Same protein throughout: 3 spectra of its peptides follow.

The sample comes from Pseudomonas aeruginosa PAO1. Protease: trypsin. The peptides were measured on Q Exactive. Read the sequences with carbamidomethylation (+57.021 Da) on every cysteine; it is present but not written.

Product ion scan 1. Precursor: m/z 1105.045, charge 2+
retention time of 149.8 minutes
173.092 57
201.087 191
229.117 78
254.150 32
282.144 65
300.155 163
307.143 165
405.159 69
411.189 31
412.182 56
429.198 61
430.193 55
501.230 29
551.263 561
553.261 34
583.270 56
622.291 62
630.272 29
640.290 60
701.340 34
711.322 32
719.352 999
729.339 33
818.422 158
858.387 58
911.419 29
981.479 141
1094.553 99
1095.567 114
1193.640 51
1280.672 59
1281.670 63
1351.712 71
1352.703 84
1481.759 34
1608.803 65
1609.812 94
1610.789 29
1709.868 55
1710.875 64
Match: EAVEATGAEASVIYVPAPFCK
Reliability: secure, 99%
What each peak is: {"173.092": "a2", "201.087": "b2", "229.117": "VE internal", "282.144": "b3-H2O", "300.155": "b3", "307.143": "y2", "405.159": "PFC internal", "411.189": "b4-H2O", "429.198": "b4", "551.263": "y4", "583.270": "b6-H2O", "622.291": "y5", "640.290": "b7-H2O", "711.322": "b8-H2O", "719.352": "y6", "729.339": "b8", "818.422": "y7", "858.387": "b9", "911.419": "b10-H2O", "981.479": "y8", "1094.553": "y9", "1193.640": "y10", "1280.672": "y11", "1281.670": "y11+i", "1351.712": "y12", "1608.803": "y15", "1609.812": "y15+i", "1709.868": "y16", "1710.875": "y16+i"}

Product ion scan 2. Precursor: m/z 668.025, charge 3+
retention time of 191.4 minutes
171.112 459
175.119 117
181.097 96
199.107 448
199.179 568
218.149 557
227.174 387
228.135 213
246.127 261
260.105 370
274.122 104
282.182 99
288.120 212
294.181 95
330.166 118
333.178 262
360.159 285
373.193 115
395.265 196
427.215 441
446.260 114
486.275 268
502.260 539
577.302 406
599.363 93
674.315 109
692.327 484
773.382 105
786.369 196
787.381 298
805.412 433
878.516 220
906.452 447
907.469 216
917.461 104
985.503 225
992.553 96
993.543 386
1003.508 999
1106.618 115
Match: LIVCITEGIPTLDMLDAK
Reliability: secure, 99%
What each peak is: {"171.112": "GI internal", "181.097": "PT-H2O internal", "199.107": "PT internal", "199.179": "a2", "218.149": "y2", "227.174": "b2", "246.127": "CI-CO internal", "260.105": "VC internal", "274.122": "CI internal", "288.120": "TEG internal", "330.166": "TLD internal", "333.178": "y3", "360.159": "LDM internal", "427.215": "PTLD internal", "446.260": "y4", "486.275": "b4", "502.260": "y9^2", "577.302": "y5", "599.363": "b5", "674.315": "y6-H2O", "692.327": "y6", "805.412": "y7", "906.452": "y8", "985.503": "y9-H2O", "1003.508": "y9"}

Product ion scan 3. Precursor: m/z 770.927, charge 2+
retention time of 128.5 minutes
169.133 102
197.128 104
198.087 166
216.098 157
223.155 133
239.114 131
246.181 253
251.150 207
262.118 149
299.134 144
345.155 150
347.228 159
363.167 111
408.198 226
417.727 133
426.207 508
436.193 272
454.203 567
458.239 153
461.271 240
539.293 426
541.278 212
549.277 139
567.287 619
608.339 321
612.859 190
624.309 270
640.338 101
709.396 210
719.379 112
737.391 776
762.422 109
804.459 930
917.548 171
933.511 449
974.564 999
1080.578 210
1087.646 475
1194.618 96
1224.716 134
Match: GGTTHLGLPVFNTVK
Reliability: secure, 99%
What each peak is: {"169.133": "PV-CO internal", "197.128": "PV internal", "198.087": "b3-H2O", "216.098": "b3", "223.155": "HL-CO internal", "239.114": "TH internal", "246.181": "y2", "251.150": "HL internal", "262.118": "FN internal", "299.134": "b4-H2O", "345.155": "FNT-H2O internal", "347.228": "y3", "363.167": "FNT internal", "417.727": "b9^2", "426.207": "a5", "436.193": "b5-H2O", "454.203": "b5", "458.239": "PVFN internal", "461.271": "y4", "539.293": "a6", "549.277": "b6-H2O", "567.287": "b6", "608.339": "y5", "612.859": "y11^2", "624.309": "b7", "709.396": "a8", "719.379": "b8-H2O", "737.391": "b8", "804.459": "y7", "917.548": "y8", "933.511": "b10", "974.564": "y9", "1080.578": "b11", "1087.646": "y10", "1194.618": "b12", "1224.716": "y11"}

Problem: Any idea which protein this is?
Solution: Succinate--CoA ligase [ADP-forming] subunit alpha (sucD, Q51567).

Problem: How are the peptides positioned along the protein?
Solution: GGTTHLGLPVFNTVK (44-58), EAVEATGAEASVIYVPAPFCK (59-79), LIVCITEGIPTLDMLDAK (92-109).

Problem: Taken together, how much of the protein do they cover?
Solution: They cover 54 of 295 residues (18%).